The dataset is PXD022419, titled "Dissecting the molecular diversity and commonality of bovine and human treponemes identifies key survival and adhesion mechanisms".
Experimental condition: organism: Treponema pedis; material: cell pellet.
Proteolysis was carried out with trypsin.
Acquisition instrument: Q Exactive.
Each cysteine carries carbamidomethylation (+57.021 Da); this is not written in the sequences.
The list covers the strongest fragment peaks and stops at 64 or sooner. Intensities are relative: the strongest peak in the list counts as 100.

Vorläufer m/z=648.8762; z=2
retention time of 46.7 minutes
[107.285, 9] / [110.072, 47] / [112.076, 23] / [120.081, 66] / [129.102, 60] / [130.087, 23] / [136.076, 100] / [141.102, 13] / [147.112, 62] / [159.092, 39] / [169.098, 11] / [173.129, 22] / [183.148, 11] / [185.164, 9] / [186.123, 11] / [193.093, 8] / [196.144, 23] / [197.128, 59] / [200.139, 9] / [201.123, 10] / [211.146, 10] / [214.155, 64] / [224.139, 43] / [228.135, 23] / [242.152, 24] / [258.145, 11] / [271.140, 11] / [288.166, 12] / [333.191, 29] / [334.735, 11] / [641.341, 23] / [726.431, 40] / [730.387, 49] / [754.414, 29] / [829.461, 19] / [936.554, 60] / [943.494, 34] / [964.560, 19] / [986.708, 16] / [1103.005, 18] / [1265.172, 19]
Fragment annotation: y1 +K = 147.112 | y2 +W = 333.191 | b6 = 641.341 | b7 +I = 754.414 | b9 +PI = 964.560 | y1-H2O = 129.102 | y1-NH3 = 130.087 | a9 = 936.554 | imm W = 159.092
Sequence: RGIAENIPIWK
Confidence: 90%
Mods: none
Elemental formula: C60H97N17O15
Mass error: +2.2 ppm
Order taken from the database: R1-N6, P8-I9